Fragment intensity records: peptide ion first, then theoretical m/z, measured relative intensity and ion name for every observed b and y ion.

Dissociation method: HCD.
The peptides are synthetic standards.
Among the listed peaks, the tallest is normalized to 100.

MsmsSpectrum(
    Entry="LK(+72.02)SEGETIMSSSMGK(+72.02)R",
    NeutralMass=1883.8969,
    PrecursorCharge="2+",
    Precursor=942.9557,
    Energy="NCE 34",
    peak_mz=[175.119,314.207,401.239,432.257,530.282,563.297,650.329,737.361,817.394,824.393,955.434,1068.518,1169.565,1298.608,1355.629,1484.672,1571.704],
    intensity=[21,46,20,11,2,7,11,19,2,47,80,35,56,13,53,24,100],
    ion=["y1","b2","b3","y3","b4","y4","y5","y6","b7","y7","y8","y9","y10","y11","y12","y13","y14"]
)

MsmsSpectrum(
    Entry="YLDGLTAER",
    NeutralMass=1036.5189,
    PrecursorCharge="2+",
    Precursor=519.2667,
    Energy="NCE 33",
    peak_mz=[175.119,277.155,304.162,375.199,392.182,449.203,476.246,589.330,646.352,761.379,874.463],
    intensity=[10,9,1,4,2,1,19,5,41,100,18],
    ion=["y1","b2","y2","y3","b3","b4","y4","y5","y6","y7","y8"]
)

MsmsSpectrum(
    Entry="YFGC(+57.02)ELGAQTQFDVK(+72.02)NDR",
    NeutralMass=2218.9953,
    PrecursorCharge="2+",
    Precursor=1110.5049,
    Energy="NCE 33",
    peak_mz=[175.119,290.146,311.139,368.160,404.189,604.305,703.373,818.400,965.469,1093.527,1194.575,1322.634,1393.671,1450.692,1563.776,1692.819],
    intensity=[34,6,16,11,20,29,51,30,30,40,53,40,25,100,34,13],
    ion=["y1","y2","b2","b3","y3","y4","y5","y6","y7","y8","y9","y10","y11","y12","y13","y14"]
)

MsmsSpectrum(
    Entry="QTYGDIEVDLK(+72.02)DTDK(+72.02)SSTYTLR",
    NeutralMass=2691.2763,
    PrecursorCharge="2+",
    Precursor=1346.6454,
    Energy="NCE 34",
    peak_mz=[175.119,653.362,740.394,1020.468,1027.542,1142.569,1243.616,1358.643,1558.760,1671.844,1786.870,1885.939],
    intensity=[93,32,29,37,64,33,60,73,40,31,100,26],
    ion=["y1","y5","y6","b17^2+","y8","y9","y10","y11","y12","y13","y14","y15"]
)

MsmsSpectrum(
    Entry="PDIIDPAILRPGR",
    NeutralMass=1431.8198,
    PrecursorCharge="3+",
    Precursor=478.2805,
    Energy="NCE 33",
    peak_mz=[175.119,213.087,299.693,326.171,329.193,356.235,391.753,440.280,497.793,554.282,554.335,598.378,610.877,668.391,711.462,782.500,879.552,994.579],
    intensity=[4,22,1,6,4,1,1,100,6,1,8,2,11,10,1,1,4,1],
    ion=["y1","b2","y5^2+","b3","y3","y6^2+","y7^2+","y8^2+","y9^2+","b5","y10^2+","y5","y11^2+","y12^2+","y6","y7","y8","y9"]
)